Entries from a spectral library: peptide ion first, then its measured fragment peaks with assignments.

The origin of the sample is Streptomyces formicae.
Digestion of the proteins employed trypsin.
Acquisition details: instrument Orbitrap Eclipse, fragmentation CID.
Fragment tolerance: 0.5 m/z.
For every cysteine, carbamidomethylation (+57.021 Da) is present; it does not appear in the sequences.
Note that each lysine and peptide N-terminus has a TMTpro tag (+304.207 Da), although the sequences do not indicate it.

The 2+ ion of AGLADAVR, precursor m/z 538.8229
175.1 | 5 [y_1]
230.1 | 2
310.3 | 2
328.2 | 2
345.2 | 87 [y_3]
346.2 | 2
366.8 | 1
376.3 | 4 [b_1]
402.2 | 2
413.2 | 2
433.2 | 4 [b_2]
451.4 | 4
465.3 | 4
473.3 | 3
478.3 | 3
486.4 | 2
495.3 | 2
503.6 | 8
504.0 | 6
504.7 | 2
507.8 | 2
511.9 | 2
512.2 | 11
512.5 | 9
513.3 | 2
518.0 | 5
520.7 | 7
521.3 | 7
522.2 | 2
524.2 | 1
526.4 | 2
528.2 | 2
529.9 | 21 [precursor-H2O²⁺]
532.7 | 3
546.3 | 3 [b_3]
564.4 | 2
565.4 | 3
604.3 | 2
617.4 | 4 [b_4]
626.4 | 2
644.3 | 3 [y_6]
664.4 | 2
701.4 | 4 [y_7]
728.9 | 2
729.5 | 2
730.4 | 2
731.5 | 1
732.5 | 100 [b_5]
733.5 | 3 [b_5 iso1]
772.5 | 2
803.5 | 8 [b_6]
845.5 | 6
847.5 | 5
902.5 | 15 [b_7]
915.5 | 7
916.6 | 29
917.6 | 11
918.6 | 17
919.5 | 23
920.5 | 18
921.5 | 22
922.5 | 13
945.4 | 2
948.5 | 2
Confidence: confident